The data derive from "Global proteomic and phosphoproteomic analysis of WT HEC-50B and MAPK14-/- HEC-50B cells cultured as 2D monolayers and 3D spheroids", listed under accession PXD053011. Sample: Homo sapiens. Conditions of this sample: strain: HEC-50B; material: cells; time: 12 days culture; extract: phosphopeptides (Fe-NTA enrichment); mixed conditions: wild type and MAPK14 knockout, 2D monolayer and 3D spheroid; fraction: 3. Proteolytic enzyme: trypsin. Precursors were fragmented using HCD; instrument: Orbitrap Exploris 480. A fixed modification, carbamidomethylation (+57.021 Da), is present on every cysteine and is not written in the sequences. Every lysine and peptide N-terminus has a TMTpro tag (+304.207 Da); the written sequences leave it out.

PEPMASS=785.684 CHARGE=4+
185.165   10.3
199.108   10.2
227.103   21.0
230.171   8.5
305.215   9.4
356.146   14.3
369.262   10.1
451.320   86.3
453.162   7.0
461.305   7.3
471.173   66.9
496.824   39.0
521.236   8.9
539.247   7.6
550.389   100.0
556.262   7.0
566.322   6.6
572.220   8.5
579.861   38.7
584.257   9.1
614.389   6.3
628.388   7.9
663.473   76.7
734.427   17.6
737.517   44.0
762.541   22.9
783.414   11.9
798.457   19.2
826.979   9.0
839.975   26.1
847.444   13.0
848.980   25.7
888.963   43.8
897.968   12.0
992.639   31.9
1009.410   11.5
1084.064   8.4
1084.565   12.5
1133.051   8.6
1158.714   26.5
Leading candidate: KPSAPS[Phospho]PPDQTPEEDLVIVK
Assignment confidence: high
Molecular formula: C119[13C]21H231N26[15N]6O45P
Calculated mass: 3138.7035 Da
Explained intensity: 88%
Cleavages seen: 11 of 19
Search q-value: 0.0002
Protein match: Zinc finger protein with KRAB and SCAN domains 8 (ZKSCAN8, Q15776)
Residues: 7-26
Taxon: Homo sapiens
Order not fixed by the main ion series: P2-S3, P5-D9, P12-D15
Peak annotations: [(199.108, "int. TP"), (227.103, "int. PE"), (305.215, "cleaved tag"), (356.146, "int. PEE"), (369.262, "b1²⁺"), (451.320, "y1"), (461.305, "b3²⁺"), (471.173, "int. PEED"), (496.824, "b4²⁺"), (539.247, "int. PPDQT"), (550.389, "y2"), (579.861, "b6-H3PO4²⁺"), (584.257, "int. PEEDL"), (628.388, "b7-H3PO4²⁺"), (663.473, "y3"), (734.427, "b9-H3PO4²⁺"), (737.517, "b1"), (762.541, "y4"), (783.414, "b9²⁺"), (798.457, "b10-H3PO4²⁺"), (847.444, "b10²⁺"), (848.980, "b11-H3PO4²⁺"), (888.963, "b11-H2O²⁺"), (897.968, "b11²⁺"), (992.639, "b4"), (1084.064, "b15-H3PO4²⁺"), (1084.565, "b15-H3PO4²⁺ 13C"), (1133.051, "b15²⁺"), (1158.714, "b6-H3PO4")]